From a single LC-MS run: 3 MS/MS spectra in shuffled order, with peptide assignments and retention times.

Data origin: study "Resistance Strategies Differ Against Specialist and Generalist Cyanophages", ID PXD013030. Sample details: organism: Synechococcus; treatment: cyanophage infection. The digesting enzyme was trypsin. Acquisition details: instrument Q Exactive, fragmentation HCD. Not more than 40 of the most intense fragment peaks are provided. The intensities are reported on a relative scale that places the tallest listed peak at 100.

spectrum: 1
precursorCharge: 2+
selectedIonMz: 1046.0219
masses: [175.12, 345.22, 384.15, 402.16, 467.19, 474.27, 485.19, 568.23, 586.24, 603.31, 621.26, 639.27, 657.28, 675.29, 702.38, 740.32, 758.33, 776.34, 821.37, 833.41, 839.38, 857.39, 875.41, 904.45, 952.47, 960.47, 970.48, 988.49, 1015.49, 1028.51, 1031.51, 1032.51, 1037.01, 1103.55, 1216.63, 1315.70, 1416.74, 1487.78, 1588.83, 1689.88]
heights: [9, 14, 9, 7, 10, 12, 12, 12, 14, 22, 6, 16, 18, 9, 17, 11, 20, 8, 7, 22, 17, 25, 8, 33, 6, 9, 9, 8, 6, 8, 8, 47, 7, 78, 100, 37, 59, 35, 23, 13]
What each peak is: 175.12 y1, 345.22 y3, 384.15 b5-H2O, 402.16 b5, 474.27 y4, 485.19 b6-H2O, 586.24 b7-H2O, 603.31 y5, 657.28 b8-H2O, 675.29 b8, 702.38 y6, 758.33 b9-H2O, 776.34 b9, 833.41 y7, 857.39 b10-H2O, 875.41 b10, 904.45 y8, 970.48 b11-H2O, 988.49 b11, 1015.49 y9-NH3, 1032.51 y9, 1037.01 p-H2O++, 1103.55 y10, 1216.63 y11, 1315.70 y12, 1416.74 y13, 1487.78 y14, 1588.83 y15, 1689.88 y16
Sequence: AGDGTTTATVLAQAMVEEGLR
Probability: 0.99
Retention time: 223.6 min

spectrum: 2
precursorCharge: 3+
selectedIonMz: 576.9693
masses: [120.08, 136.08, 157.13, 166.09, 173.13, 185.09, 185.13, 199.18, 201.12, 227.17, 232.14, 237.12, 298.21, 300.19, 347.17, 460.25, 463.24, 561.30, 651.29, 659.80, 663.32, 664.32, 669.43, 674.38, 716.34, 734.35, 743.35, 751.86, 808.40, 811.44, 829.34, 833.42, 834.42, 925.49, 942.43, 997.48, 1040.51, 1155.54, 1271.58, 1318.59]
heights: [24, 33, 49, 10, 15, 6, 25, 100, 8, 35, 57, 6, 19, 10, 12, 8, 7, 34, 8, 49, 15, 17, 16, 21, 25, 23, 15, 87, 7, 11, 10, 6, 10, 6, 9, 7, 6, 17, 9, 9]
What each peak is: 136.08 Y immonium, 157.13 int IA-CO, 185.13 int IA, 199.18 a2, 227.17 b2, 232.14 y2, 298.21 b3, 347.17 y3, 460.25 y4, 463.24 y8++, 561.30 y5, 651.29 y11-NH3++, 659.80 y11++, 674.38 y6, 716.34 y12++, 743.35 y13-NH3++, 751.86 y13++, 808.40 y14++, 811.44 y7, 1040.51 y9, 1155.54 y10, 1318.59 y11
Sequence: LIALYDDNHITIDGR
Probability: 0.99
Retention time: 167.3 min

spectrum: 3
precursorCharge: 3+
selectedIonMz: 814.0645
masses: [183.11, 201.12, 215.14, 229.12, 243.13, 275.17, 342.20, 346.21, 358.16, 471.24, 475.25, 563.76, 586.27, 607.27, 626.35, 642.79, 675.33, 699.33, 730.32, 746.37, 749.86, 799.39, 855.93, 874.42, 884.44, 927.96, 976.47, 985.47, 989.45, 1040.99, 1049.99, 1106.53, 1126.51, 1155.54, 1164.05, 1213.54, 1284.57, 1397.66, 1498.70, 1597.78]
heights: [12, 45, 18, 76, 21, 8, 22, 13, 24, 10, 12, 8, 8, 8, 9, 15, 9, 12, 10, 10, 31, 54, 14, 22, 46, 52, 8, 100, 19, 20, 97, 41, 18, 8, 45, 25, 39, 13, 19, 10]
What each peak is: 201.12 a2, 215.14 int TI, 229.12 b2, 243.13 int IE, 275.17 y2, 342.20 b3, 346.21 y3, 358.16 int DIE, 471.24 b4, 475.25 y4, 563.76 y11++, 586.27 b5, 607.27 y12++, 642.79 y13++, 675.33 y6, 699.33 y14++, 730.32 b7, 746.37 y7, 749.86 y15++, 799.39 y16++, 855.93 y17++, 874.42 y9, 884.44 y18++, 927.96 y19++, 976.47 y20-H2O++, 985.47 y20++, 989.45 y10, 1040.99 y21-H2O++, 1049.99 y21++, 1106.53 y22++, 1126.51 y11, 1155.54 y23-NH3++, 1164.05 y23++, 1213.54 y12, 1284.57 y13, 1397.66 y14, 1498.70 y15, 1597.78 y16
Sequence: IDIEDSGIVTIASHDGAAAEEAQK
Probability: 0.99
Retention time: 177.8 min